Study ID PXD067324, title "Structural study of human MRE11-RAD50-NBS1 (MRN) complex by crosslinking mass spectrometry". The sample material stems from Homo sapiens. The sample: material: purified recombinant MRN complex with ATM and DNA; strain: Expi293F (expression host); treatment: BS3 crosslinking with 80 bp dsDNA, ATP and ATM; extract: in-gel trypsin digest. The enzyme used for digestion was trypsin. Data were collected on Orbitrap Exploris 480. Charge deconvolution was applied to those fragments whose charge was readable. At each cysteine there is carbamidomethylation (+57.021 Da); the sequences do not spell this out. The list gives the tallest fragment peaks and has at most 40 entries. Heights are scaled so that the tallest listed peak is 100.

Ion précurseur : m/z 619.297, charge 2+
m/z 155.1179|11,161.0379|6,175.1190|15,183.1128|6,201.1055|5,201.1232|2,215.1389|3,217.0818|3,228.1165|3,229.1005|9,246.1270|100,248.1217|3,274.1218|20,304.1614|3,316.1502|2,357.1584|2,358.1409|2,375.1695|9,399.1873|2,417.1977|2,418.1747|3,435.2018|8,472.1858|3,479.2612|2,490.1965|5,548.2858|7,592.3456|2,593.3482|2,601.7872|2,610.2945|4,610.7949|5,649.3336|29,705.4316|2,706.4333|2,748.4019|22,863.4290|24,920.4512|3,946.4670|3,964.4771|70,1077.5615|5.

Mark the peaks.
y1 (175.1190); int VT-H2O (183.1128); int VT (201.1232); int LT (215.1389); int TD (217.0818); a2 (246.1270); b2 (274.1218); y2 (304.1614); int TDV (316.1502); b3-H2O (357.1584); b3 (375.1695); int TDVT (417.1977); y3-NH3 (418.1747); y3 (435.2018); b4-H2O (472.1858); b4 (490.1965); y4 (548.2858); precursor-H2O^2 (610.2945); precursor-H2O^2 13C (610.7949); y5 (649.3336); y6 (748.4019); y7 (863.4290); y8-H2O (946.4670); y8 (964.4771); y9 (1077.5615)

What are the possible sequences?
CLTDVTIMER - 99%

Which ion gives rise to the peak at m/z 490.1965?
The signal at m/z 490.1965 is annotated b4: the first 4 residues (CLTD), charge 1+.

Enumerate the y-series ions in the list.
y1, y2, y3, y4, y5, y6, y7, y8 and y9.

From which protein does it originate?
DNA repair protein RAD50 (RAD50, Q92878), residues 788 to 797.